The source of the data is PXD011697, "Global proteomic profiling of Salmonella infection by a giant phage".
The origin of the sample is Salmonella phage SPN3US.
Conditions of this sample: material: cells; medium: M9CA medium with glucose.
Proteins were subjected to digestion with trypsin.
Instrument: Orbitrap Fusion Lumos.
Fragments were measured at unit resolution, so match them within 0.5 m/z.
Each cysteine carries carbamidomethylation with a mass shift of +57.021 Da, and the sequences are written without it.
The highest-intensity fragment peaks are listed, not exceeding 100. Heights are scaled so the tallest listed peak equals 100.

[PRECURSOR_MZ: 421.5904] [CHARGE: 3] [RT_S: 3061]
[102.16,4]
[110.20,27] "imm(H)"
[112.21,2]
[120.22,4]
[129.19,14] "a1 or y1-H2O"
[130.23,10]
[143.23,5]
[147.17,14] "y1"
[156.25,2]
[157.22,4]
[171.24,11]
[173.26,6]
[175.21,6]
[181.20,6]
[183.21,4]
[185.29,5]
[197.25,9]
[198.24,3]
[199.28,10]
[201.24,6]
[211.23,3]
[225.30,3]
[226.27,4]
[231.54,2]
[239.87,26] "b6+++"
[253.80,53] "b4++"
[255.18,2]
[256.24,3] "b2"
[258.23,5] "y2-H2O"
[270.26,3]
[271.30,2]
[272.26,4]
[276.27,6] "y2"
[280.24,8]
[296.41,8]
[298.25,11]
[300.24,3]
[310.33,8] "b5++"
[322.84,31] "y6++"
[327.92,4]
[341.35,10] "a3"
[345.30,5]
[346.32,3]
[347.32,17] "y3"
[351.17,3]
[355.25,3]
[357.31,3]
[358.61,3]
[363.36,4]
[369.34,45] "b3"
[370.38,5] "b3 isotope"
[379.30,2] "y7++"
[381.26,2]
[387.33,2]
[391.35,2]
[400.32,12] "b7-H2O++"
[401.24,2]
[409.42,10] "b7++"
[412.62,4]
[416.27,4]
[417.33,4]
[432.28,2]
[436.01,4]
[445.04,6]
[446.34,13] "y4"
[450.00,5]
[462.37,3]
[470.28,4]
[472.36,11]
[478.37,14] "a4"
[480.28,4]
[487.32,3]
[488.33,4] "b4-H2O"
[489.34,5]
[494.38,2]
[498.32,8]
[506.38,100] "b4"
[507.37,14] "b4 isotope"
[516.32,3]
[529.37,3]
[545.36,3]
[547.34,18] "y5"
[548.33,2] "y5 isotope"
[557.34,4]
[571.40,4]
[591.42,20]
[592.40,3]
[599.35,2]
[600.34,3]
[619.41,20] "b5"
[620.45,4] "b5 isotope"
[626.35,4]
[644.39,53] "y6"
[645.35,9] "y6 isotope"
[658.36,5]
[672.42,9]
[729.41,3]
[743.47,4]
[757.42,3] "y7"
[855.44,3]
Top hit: RVLHLPTVAEK
Probability: 99%
Elemental formula: C57H99N17O15; Theoretical neutral mass: 1261.7507 Da; Cleavages seen: 9 of 10; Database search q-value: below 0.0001; Neutral mass: 1261.749 Da